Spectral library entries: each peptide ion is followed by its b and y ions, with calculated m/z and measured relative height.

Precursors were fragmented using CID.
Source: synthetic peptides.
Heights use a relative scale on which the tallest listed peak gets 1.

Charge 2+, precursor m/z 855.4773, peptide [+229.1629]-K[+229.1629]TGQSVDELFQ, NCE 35
(294.145) 0.020 "y2"; (480.798) 0.030 "b5^2"; (530.332) 0.060 "b6^2";
(587.428) 0.800 "b1"; (652.367) 0.830 "b8^2"; (688.476) 0.020 "b2";
(708.909) 1.000 "b9^2"; (745.497) 0.010 "b3"; (782.443) 0.780 "b10^2";
(837.399) 0.020 "y7"; (873.556) 0.040 "b4"; (960.588) 0.030 "b5";
(1059.656) 0.050 "b6"; (1174.683) 0.070 "b7"; (1303.726) 0.050 "b8";
(1416.810) 0.080 "b9"; (1563.878) 0.030 "b10"

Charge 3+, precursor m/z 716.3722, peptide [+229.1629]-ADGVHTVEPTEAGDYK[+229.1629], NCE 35
(301.207) 0.030 "b1"; (355.195) 0.120 "b5^2"; (376.276) 0.170 "y1";
(391.716) 0.040 "y5^2"; (405.719) 0.260 "b6^2"; (416.234) 0.110 "b2";
(455.253) 0.140 "b7^2"; (456.237) 0.030 "y6^2"; (473.256) 0.060 "b3";
(506.761) 0.050 "y7^2"; (519.775) 1.000 "b8^2"; (539.339) 0.460 "y2";
(555.287) 0.500 "y8^2"; (568.301) 0.060 "b9^2"; (572.324) 0.160 "b4";
(618.825) 0.070 "b10^2"; (619.809) 0.100 "y9^2"; (654.366) 0.180 "y3";
(669.343) 0.040 "y10^2"; (683.346) 0.390 "b11^2"; (709.383) 0.060 "b5";
(711.387) 0.100 "y4"; (747.375) 0.120 "b13^2"; (782.425) 0.270 "y5";
(788.396) 0.050 "y12^2"; (804.889) 0.150 "b14^2"; (810.431) 0.050 "b6";
(837.930) 0.030 "y13^2"; (866.441) 0.060 "y14^2"; (886.420) 0.160 "b15^2";
(909.499) 0.100 "b7"; (911.467) 0.090 "y6"; (1012.515) 0.040 "y7";
(1038.542) 0.330 "b8"; (1109.568) 0.480 "y8"; (1238.610) 0.120 "y9";
(1337.679) 0.020 "y10"

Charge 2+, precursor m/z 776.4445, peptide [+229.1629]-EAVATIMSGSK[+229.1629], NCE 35
(359.213) 0.400 "b1"; (376.276) 0.160 "y1"; (430.250) 0.650 "b2";
(463.308) 0.130 "y2"; (520.329) 0.350 "y3"; (529.318) 0.760 "b3";
(600.355) 0.580 "b4"; (607.361) 0.580 "y4"; (701.403) 0.530 "b5";
(738.402) 1.000 "y5"; (814.487) 0.370 "b6"; (851.486) 0.470 "y6";
(945.528) 0.350 "b7"; (952.534) 0.680 "y7"; (1023.571) 0.970 "y8";
(1032.560) 0.200 "b8"; (1089.581) 0.040 "b9"; (1122.639) 0.340 "y9";
(1176.613) 0.100 "b10"; (1193.676) 0.370 "y10"

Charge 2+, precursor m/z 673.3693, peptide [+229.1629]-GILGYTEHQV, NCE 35
(246.145) 0.020 "y2"; (383.204) 0.050 "y3"; (400.276) 0.020 "b2";
(512.246) 0.010 "y4"; (513.360) 0.030 "b3"; (550.801) 0.330 "b8^2";
(570.381) 0.020 "b4"; (613.294) 0.020 "y5"; (614.830) 1.000 "b9^2";
(733.445) 0.050 "b5"; (833.379) 0.020 "y7"; (834.492) 0.060 "b6";
(946.463) 0.030 "y8"; (963.535) 0.230 "b7"; (1100.594) 0.110 "b8"

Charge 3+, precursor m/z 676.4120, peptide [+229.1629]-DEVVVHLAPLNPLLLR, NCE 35
(345.197) 0.020 "b1"; (454.756) 0.860 "b6^2"; (468.305) 0.050 "y8^2";
(474.240) 0.030 "b2"; (503.824) 0.030 "y9^2"; (511.298) 0.870 "b7^2";
(546.816) 0.970 "b8^2"; (573.308) 0.110 "b3"; (611.424) 0.070 "y5";
(628.896) 0.080 "y11^2"; (651.885) 0.030 "b10^2"; (708.906) 0.070 "b11^2";
(725.467) 0.060 "y6"; (771.445) 0.510 "b5"; (777.498) 0.020 "y14^2";
(813.974) 0.010 "b13^2"; (838.551) 0.020 "y7"; (870.516) 0.020 "b14^2";
(908.504) 0.030 "b6"; (927.059) 0.010 "b15^2"; (935.604) 1.000 "y8";
(1006.641) 0.440 "y9"; (1021.588) 0.020 "b7"; (1092.625) 0.020 "b8";
(1119.725) 0.150 "y10"

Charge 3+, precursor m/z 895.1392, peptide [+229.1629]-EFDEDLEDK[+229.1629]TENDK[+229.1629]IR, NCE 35
(288.203) 0.015 "y2"; (323.234) 0.164 "y3^2"; (359.213) 0.119 "b1";
(380.748) 0.015 "y4^2"; (437.769) 0.090 "y5^2"; (502.290) 0.015 "y6^2";
(506.281) 0.060 "b2"; (621.308) 0.761 "b3"; (645.461) 0.672 "y3";
(731.443) 1.000 "y8^2"; (750.351) 0.149 "b4"; (760.488) 0.090 "y4";
(788.957) 0.448 "y9^2"; (790.398) 0.090 "b9^2"; (840.922) 0.045 "b10^2";
(853.478) 0.060 "y10^2"; (865.378) 0.866 "b5"; (874.531) 0.299 "y5";
(905.443) 0.090 "b11^2"; (910.020) 0.373 "y11^2"; (962.465) 0.060 "b12^2";
(967.533) 0.134 "y12^2"; (978.462) 0.060 "b6"; (1003.573) 0.075 "y6";
(1019.978) 0.642 "b13^2"; (1032.055) 0.657 "y13^2"; (1089.568) 0.149 "y14^2";
(1104.621) 0.060 "y7"; (1107.504) 0.164 "b7"; (1198.607) 0.104 "b14^2";
(1222.531) 0.657 "b8"; (1255.149) 0.299 "b15^2"; (1461.879) 0.045 "y8";
(1579.789) 0.015 "b9"; (1809.880) 0.015 "b11"

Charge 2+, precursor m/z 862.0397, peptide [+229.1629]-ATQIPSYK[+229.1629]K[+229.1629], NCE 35
(301.207) 0.050 "b1"; (376.276) 0.110 "y1"; (402.255) 0.050 "b2";
(530.314) 0.470 "b3"; (540.845) 0.120 "y5^2"; (597.387) 0.020 "y6^2";
(643.398) 0.440 "b4"; (674.405) 0.060 "b8^2"; (711.940) 0.080 "y8^2";
(733.534) 0.110 "y2"; (740.450) 0.010 "b5"; (827.482) 0.050 "b6";
(896.597) 0.040 "y3"; (983.629) 0.040 "y4"; (990.546) 0.010 "b7";
(1080.682) 1.000 "y5"; (1193.766) 0.100 "y6"; (1321.824) 0.040 "y7";
(1347.804) 0.060 "b8"; (1422.872) 0.070 "y8"

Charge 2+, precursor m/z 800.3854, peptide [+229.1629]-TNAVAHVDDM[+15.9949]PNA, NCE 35
(301.151) 0.488 "y3"; (331.218) 0.050 "b1"; (412.235) 0.175 "b6^2";
(445.261) 0.075 "b2"; (448.186) 0.225 "y4"; (457.687) 0.038 "y8^2";
(461.769) 0.188 "b7^2"; (516.298) 0.200 "b3"; (519.282) 0.137 "b8^2";
(542.740) 0.050 "y10^2"; (563.213) 0.088 "y5"; (576.796) 1.000 "b9^2";
(578.259) 0.337 "y11^2"; (615.366) 0.663 "b4"; (635.280) 0.050 "y12^2";
(678.240) 0.162 "y6"; (686.403) 0.962 "b5"; (698.840) 0.050 "b11^2";
(777.308) 0.162 "y7"; (823.462) 0.462 "b6"; (914.367) 0.162 "y8";
(922.531) 0.513 "b7"; (985.404) 0.112 "y9"; (1037.558) 0.225 "b8";
(1084.473) 0.025 "y10"; (1152.585) 0.325 "b9"; (1155.510) 0.075 "y11";
(1299.620) 0.175 "b10"